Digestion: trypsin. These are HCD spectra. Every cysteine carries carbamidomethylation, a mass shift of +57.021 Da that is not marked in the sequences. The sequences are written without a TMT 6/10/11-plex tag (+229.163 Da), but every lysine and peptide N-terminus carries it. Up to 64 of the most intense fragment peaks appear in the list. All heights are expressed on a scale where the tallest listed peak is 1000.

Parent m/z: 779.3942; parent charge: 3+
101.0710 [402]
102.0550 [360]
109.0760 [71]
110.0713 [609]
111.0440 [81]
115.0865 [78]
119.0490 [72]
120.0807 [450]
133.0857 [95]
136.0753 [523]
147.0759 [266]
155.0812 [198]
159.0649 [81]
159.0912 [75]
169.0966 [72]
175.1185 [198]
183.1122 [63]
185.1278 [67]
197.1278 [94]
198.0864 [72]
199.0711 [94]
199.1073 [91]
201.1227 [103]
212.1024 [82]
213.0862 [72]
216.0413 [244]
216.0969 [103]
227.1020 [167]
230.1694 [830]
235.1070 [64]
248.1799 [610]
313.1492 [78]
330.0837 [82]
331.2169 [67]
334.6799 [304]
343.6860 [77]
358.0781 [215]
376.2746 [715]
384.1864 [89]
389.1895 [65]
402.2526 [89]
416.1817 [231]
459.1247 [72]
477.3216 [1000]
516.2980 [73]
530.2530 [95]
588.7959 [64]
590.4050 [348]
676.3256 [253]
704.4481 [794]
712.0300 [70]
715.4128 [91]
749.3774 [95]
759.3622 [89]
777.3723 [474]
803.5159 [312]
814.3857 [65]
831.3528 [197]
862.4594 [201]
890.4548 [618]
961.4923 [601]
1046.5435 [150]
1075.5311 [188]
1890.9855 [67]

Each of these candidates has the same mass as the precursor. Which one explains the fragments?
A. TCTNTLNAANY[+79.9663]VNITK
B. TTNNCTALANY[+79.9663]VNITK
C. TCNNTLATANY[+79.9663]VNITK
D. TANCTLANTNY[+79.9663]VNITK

D: TANCTLANTNY[+79.9663]VNITK.

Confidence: 0.99
Annotated peaks: y(1) = 376.2746, y(2) = 477.3216, y(3) = 590.4050, y(4) = 704.4481, y(5) = 803.5159, y(6) = 1046.5435, b(1) = 331.2169, b(2) = 402.2526, b(3) = 516.2980, b(4) = 676.3256, b(5) = 777.3723, b(6) = 890.4548, b(7) = 961.4923, b(8) = 1075.5311, b(5)-H2O = 759.3622, a(5) = 749.3774, a(6) = 862.4594, LA internal = 185.1278, NT-H2O internal = 198.0864, NT internal = 216.0969, NY[+79.9663]-CO internal = 330.0837, NY[+79.9663] internal = 358.0781, TNY[+79.9663] internal = 459.1247, imm. Y = 136.0753, imm. Y(ph) = 216.0413, whole tag = 230.1694